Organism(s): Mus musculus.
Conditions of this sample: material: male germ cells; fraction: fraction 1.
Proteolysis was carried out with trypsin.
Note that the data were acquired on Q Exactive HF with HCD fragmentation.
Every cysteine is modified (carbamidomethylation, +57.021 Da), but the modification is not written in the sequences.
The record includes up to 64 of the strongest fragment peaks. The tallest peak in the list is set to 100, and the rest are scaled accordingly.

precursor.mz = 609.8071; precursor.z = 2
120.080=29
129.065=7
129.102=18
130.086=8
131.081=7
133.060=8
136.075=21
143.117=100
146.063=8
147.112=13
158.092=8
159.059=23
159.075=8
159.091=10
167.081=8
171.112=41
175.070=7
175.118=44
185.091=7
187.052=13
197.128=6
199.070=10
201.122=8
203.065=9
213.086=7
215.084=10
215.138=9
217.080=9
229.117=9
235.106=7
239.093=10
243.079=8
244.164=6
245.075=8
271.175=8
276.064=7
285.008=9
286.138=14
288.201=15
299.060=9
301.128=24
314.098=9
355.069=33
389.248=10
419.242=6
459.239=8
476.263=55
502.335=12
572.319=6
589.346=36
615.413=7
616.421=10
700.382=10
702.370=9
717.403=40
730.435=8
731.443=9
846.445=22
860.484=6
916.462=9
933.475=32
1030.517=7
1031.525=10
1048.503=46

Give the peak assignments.
175.118,y1
288.201,y2
419.242,y3
476.263,y4
589.346,y5
717.403,y6
846.445,y7
933.475,y8
1048.503,y9
171.112,b2
286.138,b3
158.092,y1-NH3
271.175,y2-NH3
459.239,y4-NH3
572.319,y5-NH3
700.382,y6-NH3
143.117,a2
175.070,int. DS-CO
199.070,int. SE-H2O
201.122,int. LD-CO
203.065,int. DS
217.080,int. SE
229.117,int. LD

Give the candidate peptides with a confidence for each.
#1 GLDSEQLGMLR (99%)